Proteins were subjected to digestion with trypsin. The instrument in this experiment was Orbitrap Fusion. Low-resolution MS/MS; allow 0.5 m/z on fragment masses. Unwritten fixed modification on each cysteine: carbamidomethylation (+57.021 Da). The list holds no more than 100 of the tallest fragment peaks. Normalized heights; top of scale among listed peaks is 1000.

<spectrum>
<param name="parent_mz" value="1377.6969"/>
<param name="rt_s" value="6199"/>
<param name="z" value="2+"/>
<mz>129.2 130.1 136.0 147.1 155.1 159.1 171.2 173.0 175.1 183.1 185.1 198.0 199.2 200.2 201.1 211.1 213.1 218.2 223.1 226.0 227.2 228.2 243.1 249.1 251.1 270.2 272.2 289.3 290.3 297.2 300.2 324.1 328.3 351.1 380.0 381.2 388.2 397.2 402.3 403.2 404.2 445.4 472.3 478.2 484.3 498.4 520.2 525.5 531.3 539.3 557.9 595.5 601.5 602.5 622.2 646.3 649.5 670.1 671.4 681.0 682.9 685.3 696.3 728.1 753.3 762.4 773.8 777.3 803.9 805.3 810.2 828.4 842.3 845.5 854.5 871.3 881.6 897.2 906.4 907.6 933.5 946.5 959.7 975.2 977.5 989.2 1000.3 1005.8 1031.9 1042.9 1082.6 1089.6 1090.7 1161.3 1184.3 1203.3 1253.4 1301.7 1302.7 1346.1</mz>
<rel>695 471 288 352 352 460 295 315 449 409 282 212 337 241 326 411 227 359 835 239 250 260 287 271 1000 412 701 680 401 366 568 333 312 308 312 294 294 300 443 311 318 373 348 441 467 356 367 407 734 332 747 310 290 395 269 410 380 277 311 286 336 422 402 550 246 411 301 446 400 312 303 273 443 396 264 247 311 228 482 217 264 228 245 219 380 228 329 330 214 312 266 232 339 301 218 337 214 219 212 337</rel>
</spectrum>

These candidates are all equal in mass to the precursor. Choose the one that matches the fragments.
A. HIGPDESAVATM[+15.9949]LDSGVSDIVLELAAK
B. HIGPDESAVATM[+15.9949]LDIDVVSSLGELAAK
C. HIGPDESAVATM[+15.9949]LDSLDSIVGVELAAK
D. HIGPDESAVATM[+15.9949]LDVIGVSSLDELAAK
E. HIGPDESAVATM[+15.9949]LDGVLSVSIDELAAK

HIGPDESAVATM[+15.9949]LDVIGVSSLDELAAK, listed as D.

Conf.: almost certain, 99%
Ions assigned: y1 (147.1); y2 (218.2); a2 (223.1); b2 (251.1); y3 (289.3); b4-NH3 (388.2); y4 (402.3); b5 (520.2); y5 (531.3); y6 (646.3); y8-H2O (828.4); b9 (906.4); y9 (933.5); b10 (977.5); y11 (1089.6); y13 (1301.7); y13+i (1302.7)